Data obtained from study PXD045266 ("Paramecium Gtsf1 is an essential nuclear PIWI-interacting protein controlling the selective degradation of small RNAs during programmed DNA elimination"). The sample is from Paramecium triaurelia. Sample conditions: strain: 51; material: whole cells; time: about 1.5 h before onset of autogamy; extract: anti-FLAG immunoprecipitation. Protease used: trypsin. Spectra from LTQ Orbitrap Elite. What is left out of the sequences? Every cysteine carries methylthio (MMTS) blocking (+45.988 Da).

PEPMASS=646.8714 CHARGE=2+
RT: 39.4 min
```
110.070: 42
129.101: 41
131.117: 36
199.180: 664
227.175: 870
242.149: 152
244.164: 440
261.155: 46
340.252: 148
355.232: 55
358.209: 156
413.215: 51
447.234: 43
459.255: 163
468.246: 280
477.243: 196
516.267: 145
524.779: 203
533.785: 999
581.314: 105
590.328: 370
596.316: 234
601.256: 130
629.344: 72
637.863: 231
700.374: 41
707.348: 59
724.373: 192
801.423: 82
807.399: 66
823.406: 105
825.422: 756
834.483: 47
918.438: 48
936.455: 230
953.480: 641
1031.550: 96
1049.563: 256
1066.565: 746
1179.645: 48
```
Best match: LLLQTQHTNPK [99%]
Mods: none
Theoretical neutral mass: 1291.7248 Da
Mass error: +2.6 ppm
Matched intensity: 82%
Backbone bonds with an ion: 9 of 10
Peak identities: 244.164 y2 | 358.209 y3 | 459.255 y4 | 596.316 y5 | 724.373 y6 | 825.422 y7 | 413.215 y7^2+ | 953.480 y8 | 477.243 y8^2+ | 1066.565 y9 | 533.785 y9^2+ | 1179.645 y10 | 590.328 y10^2+ | 227.175 b2 | 834.483 b7 | 129.101 y1-H2O | 707.348 y6-NH3 | 936.455 y8-NH3 | 524.779 y9-H2O^2+ | 199.180 a2 | 637.863 prec-H2O^2+ | 242.149 LQ internal | 355.232 LLQ internal | 110.070 immonium H